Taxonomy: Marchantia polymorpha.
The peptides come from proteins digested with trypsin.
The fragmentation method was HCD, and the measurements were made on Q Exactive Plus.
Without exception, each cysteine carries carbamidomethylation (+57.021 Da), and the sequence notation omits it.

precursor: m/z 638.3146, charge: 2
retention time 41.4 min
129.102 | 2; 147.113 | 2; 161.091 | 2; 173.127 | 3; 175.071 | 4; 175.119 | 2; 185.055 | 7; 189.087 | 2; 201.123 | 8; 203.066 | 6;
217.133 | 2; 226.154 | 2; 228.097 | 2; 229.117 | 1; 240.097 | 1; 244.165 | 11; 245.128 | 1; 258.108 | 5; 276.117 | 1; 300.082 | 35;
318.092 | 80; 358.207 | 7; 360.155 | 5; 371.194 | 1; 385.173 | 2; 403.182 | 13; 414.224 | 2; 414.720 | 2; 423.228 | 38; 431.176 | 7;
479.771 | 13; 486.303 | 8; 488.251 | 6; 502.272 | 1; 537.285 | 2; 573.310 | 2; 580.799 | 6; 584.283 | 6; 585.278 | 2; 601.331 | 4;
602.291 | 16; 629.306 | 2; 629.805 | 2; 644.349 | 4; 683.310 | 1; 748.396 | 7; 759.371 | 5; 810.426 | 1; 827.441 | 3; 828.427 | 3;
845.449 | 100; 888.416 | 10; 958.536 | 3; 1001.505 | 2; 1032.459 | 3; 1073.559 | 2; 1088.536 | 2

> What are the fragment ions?
147.11: y1 +K | 244.17: y2 +P | 358.21: y3 +N | 486.30: y4 +K | 601.33: y5 +D | 748.40: y6 +F | 845.45: y7 +P | 423.23: y7(2+) | 958.54: y8 +I | 479.77: y8(2+) | 1073.56: y9 +D | 537.29: y9(2+) | 580.80: y10(2+) +S | 203.07: b2 +DS | 318.09: b3 +D | 431.18: b4 +I | 1032.46: b9 | 129.10: y1-H2O | 226.15: y2-H2O | 827.44: y7-H2O | 828.43: y7-NH3 | 414.22: y7-H2O(2+) | 185.06: b2-H2O | 300.08: b3-H2O | 175.07: a2 | 403.18: a4 | 629.31: p-H2O(2+) | 629.81: p-NH3(2+) | 201.12: int(DI-CO) | 217.13: int(PF-CO) | 229.12: int(DI) | 245.13: int(PF) | 360.16: int(PFD) | 488.25: int(PFDK) | 602.29: int(PFDKN)

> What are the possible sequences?
DSDIPFDKNPK, probability 0.99

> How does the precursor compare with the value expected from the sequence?
Taking 638.3144 as the calculated m/z, the error equals +0.3 ppm.

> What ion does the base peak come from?
Ion y7 is the peak at m/z 845.449: the last 7 residues (PFDKNPK), charge 1+.